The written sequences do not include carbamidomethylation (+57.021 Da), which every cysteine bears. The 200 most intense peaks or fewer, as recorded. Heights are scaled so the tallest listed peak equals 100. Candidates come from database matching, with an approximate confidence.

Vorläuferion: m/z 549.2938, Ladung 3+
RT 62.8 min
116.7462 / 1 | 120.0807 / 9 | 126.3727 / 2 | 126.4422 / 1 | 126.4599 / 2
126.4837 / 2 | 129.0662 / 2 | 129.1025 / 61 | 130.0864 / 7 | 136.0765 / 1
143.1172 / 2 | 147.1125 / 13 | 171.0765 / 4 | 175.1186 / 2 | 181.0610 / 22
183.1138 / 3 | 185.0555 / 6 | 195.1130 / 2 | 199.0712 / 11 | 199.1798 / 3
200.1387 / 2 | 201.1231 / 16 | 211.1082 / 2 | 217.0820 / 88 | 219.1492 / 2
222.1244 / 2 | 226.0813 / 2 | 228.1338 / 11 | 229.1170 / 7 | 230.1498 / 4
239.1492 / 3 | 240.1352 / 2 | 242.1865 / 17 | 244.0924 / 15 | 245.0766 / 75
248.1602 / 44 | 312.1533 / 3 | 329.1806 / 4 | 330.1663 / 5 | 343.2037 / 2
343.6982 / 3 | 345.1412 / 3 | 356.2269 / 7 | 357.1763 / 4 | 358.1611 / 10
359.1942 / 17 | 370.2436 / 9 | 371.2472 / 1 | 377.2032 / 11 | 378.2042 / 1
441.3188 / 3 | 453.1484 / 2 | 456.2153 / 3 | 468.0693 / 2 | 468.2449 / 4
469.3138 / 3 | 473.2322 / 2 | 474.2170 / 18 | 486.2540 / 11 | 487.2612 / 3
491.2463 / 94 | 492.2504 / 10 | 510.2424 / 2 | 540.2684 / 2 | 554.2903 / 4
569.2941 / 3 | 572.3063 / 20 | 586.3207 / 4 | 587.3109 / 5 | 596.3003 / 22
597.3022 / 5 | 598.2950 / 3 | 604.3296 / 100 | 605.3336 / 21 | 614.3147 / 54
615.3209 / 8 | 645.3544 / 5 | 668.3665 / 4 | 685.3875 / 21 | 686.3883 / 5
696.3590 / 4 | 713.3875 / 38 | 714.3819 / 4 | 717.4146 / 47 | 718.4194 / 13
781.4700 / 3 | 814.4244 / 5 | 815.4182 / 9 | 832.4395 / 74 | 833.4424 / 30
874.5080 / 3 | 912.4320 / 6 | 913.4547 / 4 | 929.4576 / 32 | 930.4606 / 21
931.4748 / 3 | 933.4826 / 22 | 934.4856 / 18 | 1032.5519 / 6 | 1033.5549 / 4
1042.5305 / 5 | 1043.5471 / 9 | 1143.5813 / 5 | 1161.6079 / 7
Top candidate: DELKQVTDLLNETK
Est. probability: 0.99
Formula: C70H120N18O27; Error: +1.5 ppm; Matched intensity: 86%; Cleavages seen: 12 of 13; Source protein: GST N-terminal domain-containing protein (SMACR_00542, A0A8S9A122); Protein positions: 182-195; Protein's organism: Sordaria macrospora; Neutral mass: 1644.860 Da
Peaks accounted for:
mz,ion
147.1125,y1
248.1602,y2
377.2032,y3
491.2463,y4
604.3296,y5
717.4146,y6
832.4395,y7
933.4826,y8
1032.5519,y9
245.0766,b2
358.1611,b3
486.2540,b4
614.3147,b5
713.3875,b6
814.4244,b7
929.4576,b8
1042.5305,b9
129.1025,y1-H2O
130.0864,y1-NH3
230.1498,y2-H2O
359.1942,y3-H2O
473.2322,y4-H2O
474.2170,y4-NH3
586.3207,y5-H2O
815.4182,y7-NH3
1143.5813,y10-NH3
468.2449,b4-H2O
596.3003,b5-H2O
696.3590,b6-NH3
912.4320,b8-NH3
217.0820,a2
330.1663,a3
685.3875,a6
183.1138,internal VT-H2O
200.1387,internal QV-CO
201.1231,internal VT
226.0813,internal NE-H2O
228.1338,internal QV
229.1170,internal DL
242.1865,internal LK
244.0924,internal NE
329.1806,internal QVT
345.1412,internal NET
356.2269,internal KQV
357.1763,internal LNE
370.2436,internal LKQ
469.3138,internal LKQV
371.2472,internal LKQ M+1
378.2042,y3 M+1
487.2612,b4 M+1
492.2504,y4 M+1
597.3022,b5-H2O M+1
605.3336,y5 M+1
615.3209,b5 M+1
686.3883,a6 M+1
718.4194,y6 M+1
833.4424,y7 M+1
930.4606,b8 M+1
934.4856,y8 M+1
1033.5549,y9 M+1

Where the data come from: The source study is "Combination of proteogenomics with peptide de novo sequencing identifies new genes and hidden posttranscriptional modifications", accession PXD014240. Sample source (organism): Sordaria macrospora. Sample conditions: strain: R19027 (wild type); genotype: wild type; genome: PRJNA391581; material: mycelium; time: 7 days; medium: BMM liquid medium; method: trypsin digestion, pH 8. Peptides were produced with trypsin as the protease.